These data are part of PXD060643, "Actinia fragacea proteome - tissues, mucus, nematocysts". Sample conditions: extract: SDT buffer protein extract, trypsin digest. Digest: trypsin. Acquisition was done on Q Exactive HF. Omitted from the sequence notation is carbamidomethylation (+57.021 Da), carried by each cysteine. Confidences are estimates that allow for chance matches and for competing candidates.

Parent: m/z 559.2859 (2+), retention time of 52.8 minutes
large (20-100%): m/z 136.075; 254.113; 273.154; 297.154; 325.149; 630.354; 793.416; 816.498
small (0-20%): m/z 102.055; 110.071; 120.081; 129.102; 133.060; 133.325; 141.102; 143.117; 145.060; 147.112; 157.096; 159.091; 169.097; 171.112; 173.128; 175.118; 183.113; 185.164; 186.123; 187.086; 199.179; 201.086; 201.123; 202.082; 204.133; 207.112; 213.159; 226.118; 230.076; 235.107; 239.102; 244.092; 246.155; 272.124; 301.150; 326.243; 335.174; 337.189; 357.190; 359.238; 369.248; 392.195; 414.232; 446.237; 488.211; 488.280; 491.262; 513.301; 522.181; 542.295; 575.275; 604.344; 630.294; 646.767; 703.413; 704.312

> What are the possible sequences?
(-17.03)-QAAAYAAELAR (0.99)

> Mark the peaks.
  102.055 imm E
  136.075 imm Y
  175.118 y1
  201.086 int. AE
  207.112 int. AY-CO
  226.118 a3
  235.107 int. AY
  246.155 y2
  254.113 b3
  272.124 int. AAE
  297.154 a4
  325.149 b4
  359.238 y3
  488.211 b5
  488.280 y4
  542.295 y5-NH3
  630.354 y6
  793.416 y7
Apparently also in the isolation window: SGGVLVIVGMGK (2+), giving b2 145.060, y1 147.112, b3 202.082, y2 204.133, b4 301.150, y3 335.174, y4 392.195, b5 414.232, y5 491.262, b6 513.301, y6 604.344, y7 703.413, y8 816.498